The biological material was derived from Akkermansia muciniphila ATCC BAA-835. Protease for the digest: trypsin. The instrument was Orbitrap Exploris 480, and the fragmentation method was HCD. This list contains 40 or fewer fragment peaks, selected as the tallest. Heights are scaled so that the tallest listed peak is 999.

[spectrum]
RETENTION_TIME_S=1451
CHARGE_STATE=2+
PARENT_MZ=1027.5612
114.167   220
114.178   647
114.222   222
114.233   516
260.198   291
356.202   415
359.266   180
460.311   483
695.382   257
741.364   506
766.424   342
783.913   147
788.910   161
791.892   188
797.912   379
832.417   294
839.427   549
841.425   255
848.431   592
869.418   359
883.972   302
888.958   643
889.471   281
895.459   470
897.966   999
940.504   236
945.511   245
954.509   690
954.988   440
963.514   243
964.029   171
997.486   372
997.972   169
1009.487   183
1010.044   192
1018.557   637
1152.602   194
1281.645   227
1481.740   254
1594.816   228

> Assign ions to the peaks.
260.198 is y2; 356.202 is b4; 359.266 is y3; 460.311 is y4; 695.382 is b7; 741.364 is b14(2+); 766.424 is b8; 788.910 is b15-H2O(2+); 797.912 is b15(2+); 839.427 is b16-H2O(2+); 848.431 is b16(2+); 888.958 is b17-H2O(2+); 895.459 is b9; 897.966 is b17(2+); 945.511 is b18-H2O(2+); 954.509 is b18(2+); 1018.557 is precursor-H2O(2+); 1152.602 is b11; 1281.645 is b12; 1481.740 is b14; 1594.816 is b15

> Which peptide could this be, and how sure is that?
AAGRPELAEKEEAEITVLK, probability 0.99